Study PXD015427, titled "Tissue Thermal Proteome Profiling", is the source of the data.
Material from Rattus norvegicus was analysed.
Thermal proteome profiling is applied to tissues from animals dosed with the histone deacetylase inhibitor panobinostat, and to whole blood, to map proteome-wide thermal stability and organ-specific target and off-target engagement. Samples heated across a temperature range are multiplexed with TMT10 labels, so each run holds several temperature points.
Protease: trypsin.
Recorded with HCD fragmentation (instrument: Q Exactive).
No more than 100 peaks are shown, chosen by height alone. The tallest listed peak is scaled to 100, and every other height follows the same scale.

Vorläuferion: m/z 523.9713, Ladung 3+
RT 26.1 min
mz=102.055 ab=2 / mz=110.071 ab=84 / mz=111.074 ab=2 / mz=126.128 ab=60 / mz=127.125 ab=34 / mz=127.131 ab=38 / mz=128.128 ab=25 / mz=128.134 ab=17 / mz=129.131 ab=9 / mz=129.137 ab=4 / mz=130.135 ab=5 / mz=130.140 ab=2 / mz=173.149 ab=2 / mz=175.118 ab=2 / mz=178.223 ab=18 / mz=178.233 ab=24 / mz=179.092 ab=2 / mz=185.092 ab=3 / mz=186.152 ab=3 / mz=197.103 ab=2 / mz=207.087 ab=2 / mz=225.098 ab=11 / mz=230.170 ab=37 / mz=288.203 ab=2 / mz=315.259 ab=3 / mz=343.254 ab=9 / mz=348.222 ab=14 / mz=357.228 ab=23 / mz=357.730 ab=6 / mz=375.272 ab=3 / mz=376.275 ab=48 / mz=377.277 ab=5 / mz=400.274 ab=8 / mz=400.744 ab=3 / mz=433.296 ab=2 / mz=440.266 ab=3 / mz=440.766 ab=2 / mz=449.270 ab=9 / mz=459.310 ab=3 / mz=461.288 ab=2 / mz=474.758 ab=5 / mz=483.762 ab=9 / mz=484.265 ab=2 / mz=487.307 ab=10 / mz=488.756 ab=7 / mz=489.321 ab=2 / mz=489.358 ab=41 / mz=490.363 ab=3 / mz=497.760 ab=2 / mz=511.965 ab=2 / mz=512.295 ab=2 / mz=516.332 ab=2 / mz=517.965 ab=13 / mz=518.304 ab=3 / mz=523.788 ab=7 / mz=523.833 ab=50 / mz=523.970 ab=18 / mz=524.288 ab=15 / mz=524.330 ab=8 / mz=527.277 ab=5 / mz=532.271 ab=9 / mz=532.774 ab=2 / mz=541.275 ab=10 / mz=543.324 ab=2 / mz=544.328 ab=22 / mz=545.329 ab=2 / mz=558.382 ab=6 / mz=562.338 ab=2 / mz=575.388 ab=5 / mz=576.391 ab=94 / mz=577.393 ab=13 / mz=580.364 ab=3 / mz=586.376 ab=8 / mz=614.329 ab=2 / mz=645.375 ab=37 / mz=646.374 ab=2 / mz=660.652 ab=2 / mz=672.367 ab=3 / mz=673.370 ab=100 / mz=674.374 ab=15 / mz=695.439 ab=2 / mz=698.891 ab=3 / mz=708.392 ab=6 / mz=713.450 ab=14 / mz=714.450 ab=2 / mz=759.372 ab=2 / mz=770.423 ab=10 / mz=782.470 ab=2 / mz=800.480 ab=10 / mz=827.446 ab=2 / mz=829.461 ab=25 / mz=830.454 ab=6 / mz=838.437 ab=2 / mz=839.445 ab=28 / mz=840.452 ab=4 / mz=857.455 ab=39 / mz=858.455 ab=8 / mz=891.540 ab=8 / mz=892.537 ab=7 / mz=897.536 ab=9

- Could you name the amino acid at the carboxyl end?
  Lysine (K).

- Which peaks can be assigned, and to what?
  673.370: b5
576.391: y3
110.071: immonium H
126.128: reporter ion
376.275: y1
489.358: y2
857.455: b7
127.131: reporter ion
230.170: cleaved tag
645.375: a5
127.125: reporter ion
839.445: b7-H2O
128.128: reporter ion
829.461: a7
357.228: y4 2+
544.328: b4
523.970: parent 3+
128.134: reporter ion
674.374: b5 isotope
713.450: y4
348.222: y4-H2O 2+
517.965: parent-H2O 3+
577.393: y3 isotope
225.098: SH internal
800.480: y5
487.307: b3
770.423: b6
541.275: b9 2+
343.254: b1
532.271: b9-H2O 2+
897.536: y6
129.131: reporter ion
449.270: y6 2+
858.455: b7 isotope
400.274: b2
488.756: b8-H2O 2+
558.382: y3-H2O
357.730: y4 2+ isotope
377.277: y1 isotope
130.135: reporter ion
840.452: b7-H2O isotope
129.137: reporter ion
459.310: a3
185.092: PS internal
490.363: y2 isotope
440.266: y6-H2O 2+
518.304: parent-H2O 3+ isotope
400.744: y5 2+
315.259: a1
207.087: SH-H2O internal
646.374: a5 isotope
695.439: y4-H2O
102.055: immonium E
516.332: a4
714.450: y4 isotope
614.329: y10 2+
782.470: y5-H2O
197.103: SH-CO internal
545.329: b4 isotope
440.766: y6-H2O 2+ isotope
497.760: b8 2+
111.074: immonium H isotope
532.774: b9-H2O 2+ isotope
130.140: reporter ion

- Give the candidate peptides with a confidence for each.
  [+229.1629]-LGSGEPSHSIK[+229.1629] 0.99